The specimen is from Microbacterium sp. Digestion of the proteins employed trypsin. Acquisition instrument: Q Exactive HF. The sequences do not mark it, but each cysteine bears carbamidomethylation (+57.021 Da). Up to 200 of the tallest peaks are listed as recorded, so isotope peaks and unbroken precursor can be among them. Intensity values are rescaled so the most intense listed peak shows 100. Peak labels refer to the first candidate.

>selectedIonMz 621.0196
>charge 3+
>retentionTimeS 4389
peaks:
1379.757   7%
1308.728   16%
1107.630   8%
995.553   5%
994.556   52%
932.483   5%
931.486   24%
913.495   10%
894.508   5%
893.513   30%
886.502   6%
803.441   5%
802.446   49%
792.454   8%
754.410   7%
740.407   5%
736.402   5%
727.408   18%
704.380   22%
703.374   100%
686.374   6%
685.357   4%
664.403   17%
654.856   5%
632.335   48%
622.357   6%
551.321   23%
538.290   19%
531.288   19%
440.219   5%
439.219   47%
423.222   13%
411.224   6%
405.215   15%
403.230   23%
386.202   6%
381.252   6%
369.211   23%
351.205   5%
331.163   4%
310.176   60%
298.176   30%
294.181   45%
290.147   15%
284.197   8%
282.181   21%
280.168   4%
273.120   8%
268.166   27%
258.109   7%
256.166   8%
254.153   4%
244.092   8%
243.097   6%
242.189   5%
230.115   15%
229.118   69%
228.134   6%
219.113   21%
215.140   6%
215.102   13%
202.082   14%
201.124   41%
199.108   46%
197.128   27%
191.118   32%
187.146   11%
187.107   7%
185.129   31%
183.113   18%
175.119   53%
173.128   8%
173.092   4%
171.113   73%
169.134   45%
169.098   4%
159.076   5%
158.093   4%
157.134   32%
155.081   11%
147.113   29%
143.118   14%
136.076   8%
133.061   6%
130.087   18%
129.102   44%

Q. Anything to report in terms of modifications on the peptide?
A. No, there is none to report.

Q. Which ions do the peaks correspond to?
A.
m/z 129.102: y1-18
m/z 130.087: y1-17
m/z 147.113: y1
m/z 171.113: a2
m/z 199.108: b2
m/z 256.166: int. ALA
m/z 268.166: int. PVA
m/z 273.120: int. ASN
m/z 280.168: b3-18
m/z 284.197: int. VAL
m/z 294.181: y2
m/z 298.176: b3
m/z 331.163: int. TTQ
m/z 351.205: b4-18
m/z 369.211: b4
m/z 381.252: int. PVAL
m/z 386.202: int. LASN
m/z 405.215: y3-18
m/z 423.222: y3
m/z 551.321: y4
m/z 654.856: y11(2+)
m/z 664.403: y5
m/z 736.402: b8-18
m/z 754.410: b8
m/z 792.454: y6
m/z 893.513: y7
m/z 994.556: y8
m/z 995.553: y8 iso1
m/z 1107.630: y9
m/z 1308.728: y11
m/z 1379.757: y12

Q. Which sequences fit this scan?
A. TPVALASNLTTQLKEFK
Confidence in the match: 99%
Lower-ranked matches: none close

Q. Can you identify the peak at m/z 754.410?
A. It is b8 at m/z 754.410: the first 8 residues (TPVALASN), charge 1+.

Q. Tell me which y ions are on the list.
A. y1, y2, y3, y4, y5, y6, y7, y8, y9, y11 and y12.

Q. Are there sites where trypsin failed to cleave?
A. n = 1; after K14.